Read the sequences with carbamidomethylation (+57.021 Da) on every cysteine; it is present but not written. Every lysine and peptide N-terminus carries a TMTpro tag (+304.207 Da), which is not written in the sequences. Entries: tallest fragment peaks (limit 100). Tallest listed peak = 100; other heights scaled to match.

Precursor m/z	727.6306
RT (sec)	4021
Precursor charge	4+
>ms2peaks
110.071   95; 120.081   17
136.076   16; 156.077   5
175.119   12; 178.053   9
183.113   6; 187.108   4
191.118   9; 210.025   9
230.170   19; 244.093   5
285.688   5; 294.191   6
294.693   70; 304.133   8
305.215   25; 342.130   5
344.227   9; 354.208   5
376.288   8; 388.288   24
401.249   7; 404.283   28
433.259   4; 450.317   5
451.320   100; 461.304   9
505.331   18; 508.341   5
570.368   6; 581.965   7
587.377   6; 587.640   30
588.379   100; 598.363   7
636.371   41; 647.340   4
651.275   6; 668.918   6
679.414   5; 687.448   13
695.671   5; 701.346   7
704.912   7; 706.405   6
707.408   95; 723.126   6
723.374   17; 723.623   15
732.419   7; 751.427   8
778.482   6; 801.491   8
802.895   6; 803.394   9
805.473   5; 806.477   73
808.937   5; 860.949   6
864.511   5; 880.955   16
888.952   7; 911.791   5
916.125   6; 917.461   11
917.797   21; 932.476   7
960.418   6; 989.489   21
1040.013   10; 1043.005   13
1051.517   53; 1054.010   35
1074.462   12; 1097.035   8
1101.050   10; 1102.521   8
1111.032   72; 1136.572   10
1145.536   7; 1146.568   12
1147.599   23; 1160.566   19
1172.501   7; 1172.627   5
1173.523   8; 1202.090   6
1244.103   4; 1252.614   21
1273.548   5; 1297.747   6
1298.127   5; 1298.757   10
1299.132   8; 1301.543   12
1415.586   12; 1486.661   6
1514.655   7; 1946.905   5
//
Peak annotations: 451.320 y1, 588.379 y2, 707.408 b4, 110.071 immonium H, 806.477 b5, 1111.032 b17++, 294.693 y2++, 1051.517 y15++, 636.371 b3, 1054.010 b16++, 587.640 y12+++, 404.283 b1, 305.215 intact tag, 1147.599 b8, 989.489 b15++, 1252.614 y19++, 1160.566 b18++, 505.331 b2, 723.374 precursor-NH3++++, 880.955 y12++, 723.623 precursor-NH3++++ 13C, 687.448 y3, 1043.005 y15-NH3++, 1101.050 y16++, 1136.572 y17++, 344.227 y3++, 376.288 a1, 304.133 internal TMA, 801.491 y4, 1102.521 b17-NH3++, 888.952 b13++, 401.249 y4++, 932.476 b14++, 701.346 y15+++, 1202.090 y18++, 723.126 precursor-H2O++++, 778.482 a5, 570.368 y2-H2O, 342.130 internal PED, 244.093 internal NE, 808.937 b12++, 679.414 a4, 1244.103 y19-NH3++
Proposed peptides:
* VTMAVPEDLREACSNENVHK | firm
PTMs: only the fixed ones; Cleavages seen: 14 of 19; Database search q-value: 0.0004; From protein: RNA-binding protein FXR2 (Fxr2, Q9WVR4); Taxon: Mus musculus; Residues the ladder does not order: P6-D8, L9-A12

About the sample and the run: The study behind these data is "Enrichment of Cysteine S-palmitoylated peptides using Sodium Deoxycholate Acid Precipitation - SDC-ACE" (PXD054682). Species in the dataset: Acyrthosiphon pisum and Mus musculus. Sample details: material: tissue membrane protein fraction (pooled TMT mix of six tissues); tmt channels: kidney, heart, brain, liver, brown adipose tissue, white adipose tissue (2 replicates each), tissue mixture; extract: SDC-ACE enriched de-palmitoylated peptides; method: TMTpro labelling, high pH RP fractionation, Orbitrap Exploris 480, HCD; fraction: high pH fraction 04. The digest was prepared with trypsin. MS2 fragmentation method: HCD.